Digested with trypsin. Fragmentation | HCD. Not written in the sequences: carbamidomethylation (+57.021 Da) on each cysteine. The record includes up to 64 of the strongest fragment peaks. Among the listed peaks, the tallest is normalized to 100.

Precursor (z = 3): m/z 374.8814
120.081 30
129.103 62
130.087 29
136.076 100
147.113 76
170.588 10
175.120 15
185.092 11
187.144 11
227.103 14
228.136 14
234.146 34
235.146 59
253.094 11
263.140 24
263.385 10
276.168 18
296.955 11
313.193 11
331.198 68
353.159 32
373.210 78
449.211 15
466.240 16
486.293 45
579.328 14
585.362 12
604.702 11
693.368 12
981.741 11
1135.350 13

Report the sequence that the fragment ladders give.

The precursor, m/z 374.8814 with charge state 3+, has neutral mass 1121.622 Da.

Here is the y series, read from the C-terminus and starting from water plus a proton (19.018):
y1 147.113: +128.095 = K
y2 234.146: +87.033 = S
y3 331.198: +97.052 = P
Step from the final y ion to the whole peptide (MH+): 791.43 = an unread stretch

Start at 1.007 (a proton) and follow the b series from the N-terminus:
b? 353.159: +352.152 = an unread stretch
b? 466.240: +113.081 = L/I
b? 579.328: +113.088 = L/I
b? 693.368: +114.040 = N

Joining the ladders at b 693.368 and y 331.198: 99.07 = V

Together the steps give <gap 352.152>LLNVPSK, with each open stretch written as its mass. L = Leu or Ile.

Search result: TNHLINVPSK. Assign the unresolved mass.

352.152: TNH, 352.150 by calculation
Peptide mass: 1121.619 Da (calculated).

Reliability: almost certain
Interpreted peaks: 147.113 (y1), 234.146 (y2), 331.198 (y3), 353.159 (b3), 466.240 (b4), 579.328 (b5), 693.368 (b6), 129.103 (y1-H2O), 130.087 (y1-NH3), 449.211 (b4-NH3)